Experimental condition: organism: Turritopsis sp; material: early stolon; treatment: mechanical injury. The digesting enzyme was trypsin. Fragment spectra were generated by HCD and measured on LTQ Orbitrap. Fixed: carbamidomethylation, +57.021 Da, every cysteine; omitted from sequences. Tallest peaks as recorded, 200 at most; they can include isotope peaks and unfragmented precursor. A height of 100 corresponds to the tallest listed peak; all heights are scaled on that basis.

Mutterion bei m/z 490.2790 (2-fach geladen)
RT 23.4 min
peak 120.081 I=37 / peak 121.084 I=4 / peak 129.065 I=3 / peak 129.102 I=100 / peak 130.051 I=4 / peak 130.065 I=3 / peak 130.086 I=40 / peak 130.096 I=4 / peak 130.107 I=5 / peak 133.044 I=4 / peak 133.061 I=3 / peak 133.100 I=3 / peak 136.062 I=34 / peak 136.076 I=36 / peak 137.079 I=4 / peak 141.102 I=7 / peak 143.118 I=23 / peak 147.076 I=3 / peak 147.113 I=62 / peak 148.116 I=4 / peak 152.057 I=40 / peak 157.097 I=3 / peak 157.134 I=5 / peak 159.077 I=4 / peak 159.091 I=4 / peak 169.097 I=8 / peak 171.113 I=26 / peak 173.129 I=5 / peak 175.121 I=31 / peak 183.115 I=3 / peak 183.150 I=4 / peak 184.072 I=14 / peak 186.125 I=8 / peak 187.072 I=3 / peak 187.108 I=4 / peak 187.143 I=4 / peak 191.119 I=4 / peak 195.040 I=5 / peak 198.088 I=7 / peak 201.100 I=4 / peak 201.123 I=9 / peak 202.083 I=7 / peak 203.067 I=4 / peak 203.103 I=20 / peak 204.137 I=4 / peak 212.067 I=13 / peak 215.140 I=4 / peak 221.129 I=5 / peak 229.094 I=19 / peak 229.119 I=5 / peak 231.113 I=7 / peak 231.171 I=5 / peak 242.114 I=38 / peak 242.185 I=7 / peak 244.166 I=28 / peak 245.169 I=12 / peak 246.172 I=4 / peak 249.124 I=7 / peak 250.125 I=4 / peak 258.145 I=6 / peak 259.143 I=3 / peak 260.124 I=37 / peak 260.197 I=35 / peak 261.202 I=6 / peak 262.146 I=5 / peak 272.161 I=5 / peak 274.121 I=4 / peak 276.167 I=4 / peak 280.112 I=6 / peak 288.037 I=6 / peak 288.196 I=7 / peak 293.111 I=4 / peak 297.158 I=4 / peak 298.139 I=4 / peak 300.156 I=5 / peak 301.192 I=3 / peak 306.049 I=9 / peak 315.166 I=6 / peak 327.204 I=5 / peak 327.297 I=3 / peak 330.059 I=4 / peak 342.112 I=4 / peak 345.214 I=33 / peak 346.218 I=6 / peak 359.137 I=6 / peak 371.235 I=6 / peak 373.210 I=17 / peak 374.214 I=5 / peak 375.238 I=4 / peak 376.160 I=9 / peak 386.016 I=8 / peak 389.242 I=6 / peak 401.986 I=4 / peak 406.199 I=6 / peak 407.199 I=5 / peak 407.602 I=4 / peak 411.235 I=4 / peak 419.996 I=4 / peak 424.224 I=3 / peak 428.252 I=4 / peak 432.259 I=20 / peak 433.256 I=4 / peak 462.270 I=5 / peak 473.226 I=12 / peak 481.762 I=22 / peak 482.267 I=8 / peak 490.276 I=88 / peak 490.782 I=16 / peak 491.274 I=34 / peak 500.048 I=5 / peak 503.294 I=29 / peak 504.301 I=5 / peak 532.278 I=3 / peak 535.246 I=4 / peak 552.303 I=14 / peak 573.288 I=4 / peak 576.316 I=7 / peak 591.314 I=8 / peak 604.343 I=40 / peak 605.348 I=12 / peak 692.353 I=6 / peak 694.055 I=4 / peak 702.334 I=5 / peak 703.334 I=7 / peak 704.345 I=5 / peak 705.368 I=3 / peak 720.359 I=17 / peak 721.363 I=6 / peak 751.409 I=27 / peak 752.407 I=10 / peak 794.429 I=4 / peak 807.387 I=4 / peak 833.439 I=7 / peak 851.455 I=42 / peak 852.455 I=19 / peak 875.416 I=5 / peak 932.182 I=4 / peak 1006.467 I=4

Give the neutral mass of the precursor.
Evaluating 2 × (m/z − 1.00728) gives 978.543 Da.

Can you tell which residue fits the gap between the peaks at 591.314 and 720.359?
The residue matching the gap of 129.045 is glutamate (E), residue mass 129.043.

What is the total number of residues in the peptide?
Length: 8 residues.

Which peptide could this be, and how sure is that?
KGEIYELK
Assignment confidence: almost certain
Lower-ranked matches: none

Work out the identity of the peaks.
y1-H2O 129.102, y1-NH3 130.086, imm(Y) 136.076, imm(Y)+i 137.079, y1 147.113, y1+i 148.116, b2-NH3 169.097, b2 186.125, y2-H2O 242.185, y2 260.197, y2+i 261.202, b3-H2O 297.158, b3-NH3 298.139, int. GEI 300.156, b3 315.166, y3-H2O 371.235, y3 389.242, int. EIY 406.199, b4 428.252, p-NH3^2 481.762, p-NH3^2+i 482.267, p^2 490.276, p^2+i 490.782, y4 552.303, b5 591.314, b6-NH3 703.334, b6 720.359, b6+i 721.363, y6 794.429, b7 833.439, y7 851.455, y7+i 852.455